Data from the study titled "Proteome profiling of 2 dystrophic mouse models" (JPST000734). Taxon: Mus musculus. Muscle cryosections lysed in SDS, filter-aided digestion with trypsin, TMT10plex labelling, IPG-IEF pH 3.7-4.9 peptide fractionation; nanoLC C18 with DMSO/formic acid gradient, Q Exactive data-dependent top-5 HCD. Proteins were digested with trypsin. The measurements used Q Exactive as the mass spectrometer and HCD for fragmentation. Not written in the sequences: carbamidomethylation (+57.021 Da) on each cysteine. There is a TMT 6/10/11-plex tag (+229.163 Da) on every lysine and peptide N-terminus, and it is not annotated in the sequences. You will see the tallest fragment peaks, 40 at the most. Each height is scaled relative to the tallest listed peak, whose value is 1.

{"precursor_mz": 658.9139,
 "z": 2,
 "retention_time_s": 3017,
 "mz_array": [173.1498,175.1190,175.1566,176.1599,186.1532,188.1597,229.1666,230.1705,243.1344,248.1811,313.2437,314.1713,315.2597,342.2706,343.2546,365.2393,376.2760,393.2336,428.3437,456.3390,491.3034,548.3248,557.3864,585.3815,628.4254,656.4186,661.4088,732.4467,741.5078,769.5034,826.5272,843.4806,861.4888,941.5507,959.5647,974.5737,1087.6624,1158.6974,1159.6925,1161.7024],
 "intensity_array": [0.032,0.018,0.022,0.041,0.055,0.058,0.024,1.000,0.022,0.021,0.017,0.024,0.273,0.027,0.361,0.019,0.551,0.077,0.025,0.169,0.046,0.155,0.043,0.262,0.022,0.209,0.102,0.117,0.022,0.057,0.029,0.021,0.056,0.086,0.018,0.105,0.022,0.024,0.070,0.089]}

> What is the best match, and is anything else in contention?
ILEALGDK - very high

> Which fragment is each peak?
intact tag 230.1705
LE internal 243.1344
LEA internal 314.1713
a1 315.2597
b1 343.2546
y1 376.2760
a2 428.3437
b2 456.3390
y2 491.3034
y3 548.3248
a3 557.3864
b3 585.3815
a4 628.4254
b4 656.4186
y4 661.4088
y5 732.4467
a5 741.5078
b5 769.5034
b6 826.5272
y6-H2O 843.4806
y6 861.4888
b7 941.5507
y7 974.5737

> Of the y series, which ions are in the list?
y1, y2, y3, y4, y5, y6 and y7.

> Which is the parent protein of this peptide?
Sorbin and SH3 domain containing 2 (Sorbs2, A0A5F8MPQ4), residues 222 to 229.